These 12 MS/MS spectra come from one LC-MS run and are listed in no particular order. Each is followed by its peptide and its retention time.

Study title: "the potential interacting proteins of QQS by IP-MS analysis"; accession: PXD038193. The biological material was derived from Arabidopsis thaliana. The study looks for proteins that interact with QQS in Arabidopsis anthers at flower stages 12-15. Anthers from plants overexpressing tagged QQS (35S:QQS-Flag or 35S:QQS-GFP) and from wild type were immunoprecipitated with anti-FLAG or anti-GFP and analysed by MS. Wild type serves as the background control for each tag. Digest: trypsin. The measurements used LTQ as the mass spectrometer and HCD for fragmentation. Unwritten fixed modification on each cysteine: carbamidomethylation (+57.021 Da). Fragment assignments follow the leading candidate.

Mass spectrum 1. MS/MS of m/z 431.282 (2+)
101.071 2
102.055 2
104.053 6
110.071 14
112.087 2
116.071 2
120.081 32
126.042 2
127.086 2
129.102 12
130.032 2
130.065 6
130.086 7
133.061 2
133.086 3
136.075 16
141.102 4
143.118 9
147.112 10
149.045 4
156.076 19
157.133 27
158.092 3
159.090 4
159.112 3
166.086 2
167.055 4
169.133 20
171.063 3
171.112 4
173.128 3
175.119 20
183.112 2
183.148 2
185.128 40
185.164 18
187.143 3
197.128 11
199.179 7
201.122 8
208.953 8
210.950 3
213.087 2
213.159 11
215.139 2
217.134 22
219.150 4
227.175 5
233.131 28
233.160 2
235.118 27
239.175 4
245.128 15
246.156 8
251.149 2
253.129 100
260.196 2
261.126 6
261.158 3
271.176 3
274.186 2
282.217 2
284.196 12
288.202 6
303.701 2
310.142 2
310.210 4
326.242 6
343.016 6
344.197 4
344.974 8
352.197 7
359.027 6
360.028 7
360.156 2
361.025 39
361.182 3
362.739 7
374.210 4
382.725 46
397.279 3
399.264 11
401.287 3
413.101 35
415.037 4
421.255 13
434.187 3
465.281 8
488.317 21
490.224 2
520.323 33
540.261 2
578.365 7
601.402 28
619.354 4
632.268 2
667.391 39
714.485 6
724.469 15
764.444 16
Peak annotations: y1 (156.076); y2 (253.129); y3 (352.197); y4 (465.281); y5 (578.365); b2 (185.128); b3 (284.196); b4 (397.279); y2-18 (235.118); a2 (157.133); int LVP (310.210); int VLL (326.242); imm H (110.071)
Interpretation: LAVLLVPH
Certainty: very high
Alternative assignments: none found
tR = 40.5 min

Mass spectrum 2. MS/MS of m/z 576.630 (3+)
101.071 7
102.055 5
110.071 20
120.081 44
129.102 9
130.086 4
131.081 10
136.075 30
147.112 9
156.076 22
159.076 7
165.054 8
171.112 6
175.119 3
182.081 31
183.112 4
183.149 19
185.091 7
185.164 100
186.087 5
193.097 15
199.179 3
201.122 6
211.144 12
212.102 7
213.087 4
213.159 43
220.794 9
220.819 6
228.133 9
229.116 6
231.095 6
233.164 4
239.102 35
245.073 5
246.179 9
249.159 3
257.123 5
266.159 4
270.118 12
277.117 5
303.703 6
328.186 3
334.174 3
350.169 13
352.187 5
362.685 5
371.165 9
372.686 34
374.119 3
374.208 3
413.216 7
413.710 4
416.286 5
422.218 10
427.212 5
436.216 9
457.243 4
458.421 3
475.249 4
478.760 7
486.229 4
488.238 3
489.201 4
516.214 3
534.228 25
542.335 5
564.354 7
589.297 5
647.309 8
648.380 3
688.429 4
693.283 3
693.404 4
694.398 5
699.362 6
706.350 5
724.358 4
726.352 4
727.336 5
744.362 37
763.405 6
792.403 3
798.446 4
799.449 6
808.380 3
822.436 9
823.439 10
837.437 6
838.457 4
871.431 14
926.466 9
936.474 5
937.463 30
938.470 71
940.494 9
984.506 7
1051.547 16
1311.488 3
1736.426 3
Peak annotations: y1 (156.076); y2 (270.118); y3 (371.165); y3^2 (186.087); y4 (534.228); y5 (647.309); y6 (744.362); y6^2 (372.686); b2 (266.159); b6 (724.358); b6^2 (362.685); b7 (871.431); b7^2 (436.216); b8 (984.506); y4-18 (516.214); y6-18 (726.352); y6-17 (727.336); b6-18 (706.350); b7-18^2 (427.212); int PLY (374.208); int PLYT (475.249); int PLYTN (589.297); imm E (102.055); imm H (110.071); imm F (120.081); imm Y (136.075)
Interpretation: HKVETEFLPLYTNH
Certainty: very high
Alternative assignments: none found
tR = 35.5 min

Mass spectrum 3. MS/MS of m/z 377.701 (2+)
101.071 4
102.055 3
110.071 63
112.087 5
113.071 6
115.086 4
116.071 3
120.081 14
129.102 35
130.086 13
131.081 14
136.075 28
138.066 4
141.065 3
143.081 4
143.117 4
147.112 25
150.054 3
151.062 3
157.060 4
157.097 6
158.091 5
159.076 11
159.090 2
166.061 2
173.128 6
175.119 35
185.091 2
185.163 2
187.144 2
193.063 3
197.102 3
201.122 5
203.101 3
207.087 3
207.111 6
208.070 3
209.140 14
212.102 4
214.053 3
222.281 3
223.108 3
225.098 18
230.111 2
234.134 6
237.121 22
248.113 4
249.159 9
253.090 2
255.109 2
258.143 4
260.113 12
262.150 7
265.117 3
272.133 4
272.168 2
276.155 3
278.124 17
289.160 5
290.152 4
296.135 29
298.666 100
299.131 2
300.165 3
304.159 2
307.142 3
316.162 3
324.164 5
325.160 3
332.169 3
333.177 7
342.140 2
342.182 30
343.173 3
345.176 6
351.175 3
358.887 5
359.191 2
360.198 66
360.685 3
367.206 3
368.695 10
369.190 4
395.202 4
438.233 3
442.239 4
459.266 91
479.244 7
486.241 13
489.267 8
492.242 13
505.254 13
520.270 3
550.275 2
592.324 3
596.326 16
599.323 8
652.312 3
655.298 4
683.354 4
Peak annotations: y1 (175.119); y2 (289.160); y3 (360.198); y4 (459.266); y5 (596.326); y5^2 (298.666); y6 (683.354); y6^2 (342.182); b2 (159.076); b3 (296.135); b4 (395.202); y1-17 (158.091); y2-17 (272.133); y3-17 (343.173); y4-17 (442.239); y5-17^2 (290.152); y6-18^2 (333.177); b2-18 (141.065); b3-18 (278.124); a2 (131.081); a4 (367.206); prec-18^2 (368.695); prec-17^2 (369.190); int SH-28 (197.102); int SH-18 (207.087); int SH (225.098); int SHV (324.164); imm H (110.071); imm R-17 (112.087)
Interpretation: ASHVANR
Certainty: very high
Alternative assignments: none found
tR = 5.4 min

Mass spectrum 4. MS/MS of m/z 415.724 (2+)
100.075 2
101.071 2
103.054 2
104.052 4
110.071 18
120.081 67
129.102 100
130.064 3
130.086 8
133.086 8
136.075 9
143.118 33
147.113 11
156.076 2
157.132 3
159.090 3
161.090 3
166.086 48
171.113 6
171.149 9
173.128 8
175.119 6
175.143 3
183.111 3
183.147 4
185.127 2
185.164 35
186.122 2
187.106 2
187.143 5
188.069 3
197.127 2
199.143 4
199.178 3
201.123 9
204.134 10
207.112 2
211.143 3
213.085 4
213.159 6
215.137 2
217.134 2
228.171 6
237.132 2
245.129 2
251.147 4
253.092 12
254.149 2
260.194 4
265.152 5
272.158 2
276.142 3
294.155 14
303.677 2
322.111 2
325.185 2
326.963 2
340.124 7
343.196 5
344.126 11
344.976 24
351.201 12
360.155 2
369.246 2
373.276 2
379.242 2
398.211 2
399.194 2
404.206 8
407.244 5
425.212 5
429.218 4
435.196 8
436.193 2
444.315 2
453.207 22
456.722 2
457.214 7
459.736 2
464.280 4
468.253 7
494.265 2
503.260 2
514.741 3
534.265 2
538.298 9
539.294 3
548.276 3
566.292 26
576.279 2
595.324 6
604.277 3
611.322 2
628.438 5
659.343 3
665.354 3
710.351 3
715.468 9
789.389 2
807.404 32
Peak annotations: y1 (166.086); y2 (265.152); b2 (253.092); b3 (340.124); b4 (453.207); b5 (566.292); b6 (665.354); b3-18 (322.111); b4-18 (435.196); b5-18 (548.276); a4 (425.212); a5 (538.298); imm H (110.071); imm F (120.081)
Interpretation: HDSLLVF
Certainty: high
Alternative assignments: none found
tR = 42.3 min

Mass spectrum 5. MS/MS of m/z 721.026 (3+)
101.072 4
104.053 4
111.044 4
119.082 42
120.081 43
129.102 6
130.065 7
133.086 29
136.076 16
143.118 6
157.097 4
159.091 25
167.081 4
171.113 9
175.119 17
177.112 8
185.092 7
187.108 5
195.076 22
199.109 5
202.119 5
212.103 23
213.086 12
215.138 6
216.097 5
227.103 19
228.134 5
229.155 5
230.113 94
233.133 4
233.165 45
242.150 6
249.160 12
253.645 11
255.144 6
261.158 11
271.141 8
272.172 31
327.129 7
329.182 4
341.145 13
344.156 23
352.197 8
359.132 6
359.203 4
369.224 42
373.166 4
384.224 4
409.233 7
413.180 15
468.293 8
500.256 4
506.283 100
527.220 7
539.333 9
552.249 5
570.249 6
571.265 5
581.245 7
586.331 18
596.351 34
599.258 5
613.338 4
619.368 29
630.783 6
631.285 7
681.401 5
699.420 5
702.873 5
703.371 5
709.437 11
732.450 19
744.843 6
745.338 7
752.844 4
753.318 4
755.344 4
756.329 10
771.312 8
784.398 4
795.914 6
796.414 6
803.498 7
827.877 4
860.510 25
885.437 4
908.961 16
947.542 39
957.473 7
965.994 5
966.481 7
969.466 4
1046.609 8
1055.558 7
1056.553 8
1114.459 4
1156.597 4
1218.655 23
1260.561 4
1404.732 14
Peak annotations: y1 (175.119); y2 (272.172); y3 (409.233); y4 (506.283); y4^2 (253.645); y5 (619.368); y6 (732.450); y8 (860.510); y9 (947.542); y10 (1046.609); y12 (1218.655); y13 (1404.732); y13^2 (702.873); y14^2 (795.914); y16^2 (908.961); y2-17 (255.144); y17-17^2 (957.473); b2-18 (213.086); b3-18 (327.129); int SGA (216.097); int GAL (242.150); int SGAL (329.182); int ENP (341.145); int WGD (359.132); int PEW (413.180); int PEWW (599.258); int PEWWGD (771.312); imm W (159.091); y13^2 M+1 (703.371); y14^2 M+1 (796.414)
Interpretation: TENPEWWGDVSGALLPHPR
Certainty: high
Alternative assignments: none found
tR = 51.7 min

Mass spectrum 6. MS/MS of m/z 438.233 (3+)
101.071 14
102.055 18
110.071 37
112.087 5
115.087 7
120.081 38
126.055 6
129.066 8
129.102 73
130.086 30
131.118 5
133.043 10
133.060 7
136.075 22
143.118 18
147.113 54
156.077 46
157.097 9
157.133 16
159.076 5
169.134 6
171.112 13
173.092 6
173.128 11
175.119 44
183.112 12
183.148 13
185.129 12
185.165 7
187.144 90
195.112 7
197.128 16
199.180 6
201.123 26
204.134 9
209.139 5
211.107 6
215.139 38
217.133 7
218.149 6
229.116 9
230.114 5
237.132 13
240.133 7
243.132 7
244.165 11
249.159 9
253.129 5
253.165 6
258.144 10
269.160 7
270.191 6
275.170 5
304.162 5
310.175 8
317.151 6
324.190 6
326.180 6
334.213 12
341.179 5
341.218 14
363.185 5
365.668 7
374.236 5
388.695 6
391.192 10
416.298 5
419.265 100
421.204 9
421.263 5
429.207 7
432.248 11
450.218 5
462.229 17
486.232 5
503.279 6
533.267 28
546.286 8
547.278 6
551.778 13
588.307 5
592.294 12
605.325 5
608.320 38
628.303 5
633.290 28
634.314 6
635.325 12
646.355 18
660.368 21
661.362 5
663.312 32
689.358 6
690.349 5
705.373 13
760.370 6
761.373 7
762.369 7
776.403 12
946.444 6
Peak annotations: y1 (147.113); y3 (363.185); y4 (450.218); y9 (946.444); y10^2 (551.778); y11^2 (608.320); y1-18 (129.102); y1-17 (130.086); y2-18 (258.144); y3-18^2 (173.092); b3-18^2 (175.119); a2 (183.148); imm E (102.055); imm R-17 (112.087)
Interpretation: PLRPPSTNSSEK
Certainty: very high
Alternative assignments: none found
tR = 8.9 min

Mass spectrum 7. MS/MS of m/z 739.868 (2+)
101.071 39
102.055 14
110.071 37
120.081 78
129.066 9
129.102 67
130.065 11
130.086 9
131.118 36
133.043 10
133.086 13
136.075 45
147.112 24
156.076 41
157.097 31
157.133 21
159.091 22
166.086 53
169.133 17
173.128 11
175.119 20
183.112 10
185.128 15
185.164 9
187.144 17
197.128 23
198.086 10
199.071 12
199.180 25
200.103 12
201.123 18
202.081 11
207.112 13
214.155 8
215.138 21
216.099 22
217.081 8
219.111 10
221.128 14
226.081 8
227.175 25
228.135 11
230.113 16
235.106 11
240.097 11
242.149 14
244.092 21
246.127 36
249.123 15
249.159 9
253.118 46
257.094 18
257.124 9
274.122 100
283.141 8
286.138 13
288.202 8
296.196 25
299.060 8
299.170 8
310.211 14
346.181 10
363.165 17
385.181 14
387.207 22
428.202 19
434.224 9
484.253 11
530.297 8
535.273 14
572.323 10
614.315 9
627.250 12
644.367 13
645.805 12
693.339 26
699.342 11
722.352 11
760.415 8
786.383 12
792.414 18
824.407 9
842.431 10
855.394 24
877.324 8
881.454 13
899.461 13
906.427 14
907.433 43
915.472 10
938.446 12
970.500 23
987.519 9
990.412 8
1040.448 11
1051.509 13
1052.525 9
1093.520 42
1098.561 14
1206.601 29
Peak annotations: y1 (166.086); y2 (253.118); b2 (157.097); b3 (286.138); b6 (699.342); b7 (786.383); b8 (899.461); b9 (970.500); b10 (1098.561); y2-18 (235.106); y3-18 (363.165); b8-18 (881.454); a2 (129.102); imm Q (101.071); imm E (102.055); imm H (110.071); imm F (120.081); imm Y (136.075)
Interpretation: GVEYLHSLAQQSF
Certainty: very high
Alternative assignments: none found
tR = 42.2 min

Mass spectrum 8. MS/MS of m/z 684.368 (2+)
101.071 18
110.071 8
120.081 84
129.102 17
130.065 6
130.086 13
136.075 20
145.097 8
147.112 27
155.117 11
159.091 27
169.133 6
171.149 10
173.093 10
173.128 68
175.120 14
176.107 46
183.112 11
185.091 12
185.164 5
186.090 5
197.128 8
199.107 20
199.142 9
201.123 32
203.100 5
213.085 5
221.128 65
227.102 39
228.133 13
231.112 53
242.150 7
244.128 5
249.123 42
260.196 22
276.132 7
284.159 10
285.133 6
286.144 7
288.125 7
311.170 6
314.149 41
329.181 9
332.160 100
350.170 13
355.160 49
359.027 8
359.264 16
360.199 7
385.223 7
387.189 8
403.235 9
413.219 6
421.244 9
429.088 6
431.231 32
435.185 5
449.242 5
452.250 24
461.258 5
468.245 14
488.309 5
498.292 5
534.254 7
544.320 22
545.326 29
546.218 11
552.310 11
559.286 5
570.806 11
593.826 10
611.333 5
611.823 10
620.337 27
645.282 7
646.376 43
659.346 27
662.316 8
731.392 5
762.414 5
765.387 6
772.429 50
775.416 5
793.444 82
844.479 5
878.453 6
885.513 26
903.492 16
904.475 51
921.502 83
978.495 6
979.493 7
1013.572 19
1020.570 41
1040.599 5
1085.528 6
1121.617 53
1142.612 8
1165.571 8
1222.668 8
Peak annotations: y1 (175.120); y3 (360.199); y4 (431.231); y5 (544.320); y6 (659.346); y7 (772.429); y8 (885.513); y9 (1013.572); y10 (1142.612); y11^2 (620.337); b4 (355.160); y11-18^2 (611.333); y11-17^2 (611.823); a2 (101.071)
Interpretation: GAPEQILDLANAR
Certainty: very high
Alternative assignments: none found
tR = 42.5 min

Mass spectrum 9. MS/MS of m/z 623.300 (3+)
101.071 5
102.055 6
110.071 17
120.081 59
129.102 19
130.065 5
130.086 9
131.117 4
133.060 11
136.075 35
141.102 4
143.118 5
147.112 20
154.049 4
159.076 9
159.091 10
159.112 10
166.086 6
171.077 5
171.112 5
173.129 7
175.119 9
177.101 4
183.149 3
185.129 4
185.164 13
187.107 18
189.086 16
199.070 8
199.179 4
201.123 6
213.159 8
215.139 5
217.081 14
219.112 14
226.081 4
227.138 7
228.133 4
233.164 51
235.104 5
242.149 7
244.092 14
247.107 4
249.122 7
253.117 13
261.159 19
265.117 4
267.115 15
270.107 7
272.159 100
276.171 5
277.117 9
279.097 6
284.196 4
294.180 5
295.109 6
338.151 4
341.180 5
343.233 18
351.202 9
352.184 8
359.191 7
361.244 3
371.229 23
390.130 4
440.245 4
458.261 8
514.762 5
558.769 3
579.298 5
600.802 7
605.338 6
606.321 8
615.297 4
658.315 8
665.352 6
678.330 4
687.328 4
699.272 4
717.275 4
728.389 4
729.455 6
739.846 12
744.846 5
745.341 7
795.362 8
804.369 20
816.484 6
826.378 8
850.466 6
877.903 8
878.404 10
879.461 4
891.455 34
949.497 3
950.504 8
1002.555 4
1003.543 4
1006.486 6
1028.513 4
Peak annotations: y1 (147.112); y2 (294.180); y3 (351.202); y9 (891.455); y10 (1028.513); y10^2 (514.762); y12^2 (600.802); y13^2 (658.315); y14^2 (739.846); y15^2 (804.369); y16^2 (877.903); b2 (261.159); y1-18 (129.102); y1-17 (130.086); y2-18 (276.171); y15-18^2 (795.362); a2 (233.164); int GIG (228.133); imm E (102.055); imm H (110.071); imm F (120.081); imm Y (136.075); y16^2 M+1 (878.404)
Interpretation: IFEYDATHPEGSGIGFK
Certainty: very high
Alternative assignments: none found
tR = 35.3 min

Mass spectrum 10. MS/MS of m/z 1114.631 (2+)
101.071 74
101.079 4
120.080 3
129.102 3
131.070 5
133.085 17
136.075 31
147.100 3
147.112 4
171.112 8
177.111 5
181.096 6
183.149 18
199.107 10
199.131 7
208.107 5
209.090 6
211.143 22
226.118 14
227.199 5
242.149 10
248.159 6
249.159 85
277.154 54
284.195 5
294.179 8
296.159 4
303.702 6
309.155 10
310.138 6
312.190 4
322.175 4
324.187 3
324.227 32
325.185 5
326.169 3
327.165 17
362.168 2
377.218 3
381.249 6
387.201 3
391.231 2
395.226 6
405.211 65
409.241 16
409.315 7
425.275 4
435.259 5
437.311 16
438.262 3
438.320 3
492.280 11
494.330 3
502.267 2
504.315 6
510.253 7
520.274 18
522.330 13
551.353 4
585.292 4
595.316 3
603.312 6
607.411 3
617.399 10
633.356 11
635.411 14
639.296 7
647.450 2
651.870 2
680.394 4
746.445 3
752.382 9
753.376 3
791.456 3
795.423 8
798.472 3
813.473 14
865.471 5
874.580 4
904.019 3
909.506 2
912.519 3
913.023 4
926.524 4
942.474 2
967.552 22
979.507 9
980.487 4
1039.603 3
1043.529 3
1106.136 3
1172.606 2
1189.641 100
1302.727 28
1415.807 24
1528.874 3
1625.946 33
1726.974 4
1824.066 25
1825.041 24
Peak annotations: y1 (147.112); y2 (248.159); y3 (395.226); y4 (510.253); y5 (639.296); y6 (752.382); y7 (865.471); y8 (979.507); y10 (1189.641); y10^2 (595.316); y11 (1302.727); y11^2 (651.870); y12 (1415.807); y13 (1528.874); y14 (1625.946); y14^2 (813.473); y15 (1726.974); y16 (1824.066); y16^2 (912.519); b2 (277.154); b3 (405.211); b4 (502.267); b5 (603.312); b8 (926.524); b9 (1039.603); y1-18 (129.102); y10-17 (1172.606); y16-17^2 (904.019); y17-18^2 (967.552); b3-18 (387.201); b5-18 (585.292); b8-17 (909.506); a2 (249.159); a3 (377.218); int PT-28 (171.112); int PT-18 (181.096); int PI-28 (183.149); int PT (199.107); int PI (211.143); int QP (226.118); int IQ (242.149); int TPI-18 (294.179); int PTP (296.159); int QPT-18 (309.155); int TPI (312.190); int PIL (324.227); int PIN (325.185); int QPT (327.165); int PTPI (409.241); int TPIL (425.275); int PILL (437.311); int PTPIL (522.330); int PINIL (551.353); int PTPILL (635.411); int PILLPI (647.450); int PINILE (680.394); imm Q (101.071); imm F (120.080); imm Y (136.075); y16^2 M+1 (913.023)
Interpretation: YIQPTPILLPINILEDFTK
Certainty: very high
Alternative assignments: none found
tR = 57.1 min

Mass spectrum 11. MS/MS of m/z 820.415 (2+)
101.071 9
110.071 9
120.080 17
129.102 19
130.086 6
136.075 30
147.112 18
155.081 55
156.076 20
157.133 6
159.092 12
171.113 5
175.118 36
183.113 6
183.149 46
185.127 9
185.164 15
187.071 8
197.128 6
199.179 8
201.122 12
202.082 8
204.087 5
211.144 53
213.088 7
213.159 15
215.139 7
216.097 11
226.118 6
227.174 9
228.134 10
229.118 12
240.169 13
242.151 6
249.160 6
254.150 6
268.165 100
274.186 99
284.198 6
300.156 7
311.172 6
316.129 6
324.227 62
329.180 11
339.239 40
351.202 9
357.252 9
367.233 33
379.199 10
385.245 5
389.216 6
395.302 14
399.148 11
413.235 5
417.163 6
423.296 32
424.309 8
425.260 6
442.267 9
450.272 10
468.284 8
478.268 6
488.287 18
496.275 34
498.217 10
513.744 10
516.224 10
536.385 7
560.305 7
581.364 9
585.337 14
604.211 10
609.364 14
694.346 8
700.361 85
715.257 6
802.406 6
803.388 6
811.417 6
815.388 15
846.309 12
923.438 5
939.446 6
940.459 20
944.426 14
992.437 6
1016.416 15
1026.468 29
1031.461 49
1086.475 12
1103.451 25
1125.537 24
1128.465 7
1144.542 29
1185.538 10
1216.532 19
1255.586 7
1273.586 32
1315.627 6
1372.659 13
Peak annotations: y1 (175.118); y2 (274.186); y3 (389.216); y6 (700.361); y7 (815.388); y8 (944.426); y9 (1031.461); y10 (1144.542); y11 (1273.586); y12 (1372.659); b2 (155.081); b3 (268.165); b4 (367.233); b5 (496.275); b6 (609.364); b9 (940.459); y11-18 (1255.586); b5-18 (478.268); a3 (240.169); a4 (339.239); a5 (468.284); a6 (581.364); int GL (171.113); int LS-18 (183.113); int LV-28 (185.164); int LS (201.122); int DP (213.088); int LV (213.159); int VE (229.118)
Interpretation: PGLVELSEDPDVDVR
Certainty: very high
Alternative assignments: none found
tR = 39.7 min

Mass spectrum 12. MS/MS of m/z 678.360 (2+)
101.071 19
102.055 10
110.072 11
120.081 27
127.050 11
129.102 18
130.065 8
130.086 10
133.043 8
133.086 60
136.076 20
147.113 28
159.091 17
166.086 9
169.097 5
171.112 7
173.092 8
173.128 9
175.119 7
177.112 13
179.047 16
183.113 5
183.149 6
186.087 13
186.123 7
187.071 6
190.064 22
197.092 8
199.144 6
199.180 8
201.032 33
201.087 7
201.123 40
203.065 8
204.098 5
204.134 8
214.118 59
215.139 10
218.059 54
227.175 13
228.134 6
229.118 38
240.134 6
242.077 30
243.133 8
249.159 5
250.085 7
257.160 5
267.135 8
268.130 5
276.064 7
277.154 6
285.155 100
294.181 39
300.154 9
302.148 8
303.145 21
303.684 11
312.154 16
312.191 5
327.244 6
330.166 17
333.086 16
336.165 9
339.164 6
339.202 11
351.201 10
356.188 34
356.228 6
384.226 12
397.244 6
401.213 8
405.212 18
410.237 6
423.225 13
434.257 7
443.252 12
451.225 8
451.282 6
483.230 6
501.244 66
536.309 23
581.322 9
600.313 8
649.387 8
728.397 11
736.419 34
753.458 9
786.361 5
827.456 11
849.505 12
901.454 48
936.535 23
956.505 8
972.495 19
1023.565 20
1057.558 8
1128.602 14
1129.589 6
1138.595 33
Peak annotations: y1 (166.086); y2 (303.145); y4 (501.244); y5 (600.313); y8 (901.454); y9 (972.495); b2 (214.118); b3 (285.155); b4 (384.226); y4-18 (483.230); b2-17 (197.092); b3-17 (268.130); a2 (186.123); a3 (257.160); a4 (356.228); int PGF (302.148); int PTH (336.165); int AVAP (339.202); imm H (110.072); imm F (120.081)
Interpretation: VNAVAPGFVPTHF
Certainty: very high
Alternative assignments: none found
tR = 45.7 min